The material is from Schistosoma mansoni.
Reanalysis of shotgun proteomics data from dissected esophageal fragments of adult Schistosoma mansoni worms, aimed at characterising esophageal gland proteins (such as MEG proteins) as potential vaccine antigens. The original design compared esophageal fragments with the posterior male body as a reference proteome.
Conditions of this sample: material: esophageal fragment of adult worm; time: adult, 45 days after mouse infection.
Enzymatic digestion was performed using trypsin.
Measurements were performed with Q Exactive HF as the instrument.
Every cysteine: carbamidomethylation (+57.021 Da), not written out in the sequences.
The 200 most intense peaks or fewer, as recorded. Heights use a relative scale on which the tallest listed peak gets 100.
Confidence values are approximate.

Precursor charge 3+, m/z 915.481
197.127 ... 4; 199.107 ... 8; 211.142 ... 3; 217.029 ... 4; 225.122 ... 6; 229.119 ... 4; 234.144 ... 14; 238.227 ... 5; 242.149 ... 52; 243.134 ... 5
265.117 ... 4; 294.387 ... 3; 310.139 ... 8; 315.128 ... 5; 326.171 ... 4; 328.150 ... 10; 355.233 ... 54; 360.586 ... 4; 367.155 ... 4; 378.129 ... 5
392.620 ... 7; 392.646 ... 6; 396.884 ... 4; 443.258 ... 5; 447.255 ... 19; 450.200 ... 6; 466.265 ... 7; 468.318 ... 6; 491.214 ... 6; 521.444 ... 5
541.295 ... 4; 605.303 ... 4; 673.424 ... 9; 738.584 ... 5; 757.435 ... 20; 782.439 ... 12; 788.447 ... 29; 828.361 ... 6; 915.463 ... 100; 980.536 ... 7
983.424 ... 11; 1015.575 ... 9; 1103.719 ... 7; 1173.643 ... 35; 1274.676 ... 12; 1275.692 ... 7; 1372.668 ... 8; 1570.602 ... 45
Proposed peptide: LQLIQGEPTPTEYTGTNIDLLNVSK 99%
Mods: none | Calculated monoisotopic mass: 2743.4280 Da | Intensity explained: 49% | Backbone bonds with an ion: 11 of 24 | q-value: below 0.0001 | Residues the ladder does not order: L1-Q2, Q5-E7, P8-T9, P10-T14, G15-T16, N17-I18, N22-V23, S24-K25
Ions assigned: internal-PT (199.107) | b2-NH3 (225.122) | internal-ID (229.119) | y2 (234.144) | b2 (242.149) | internal-YT (265.117) | internal-EPT-H2O (310.139) | internal-QGE (315.128) | internal-EPT (328.150) | b3 (355.233) | y4 (447.255) | b4 (468.318) | internal-PTEY (491.214) | y6 (673.424) | b7 (782.439) | y7 (788.447) | b9 (980.536) | y9 (1015.575) | y11 (1173.643)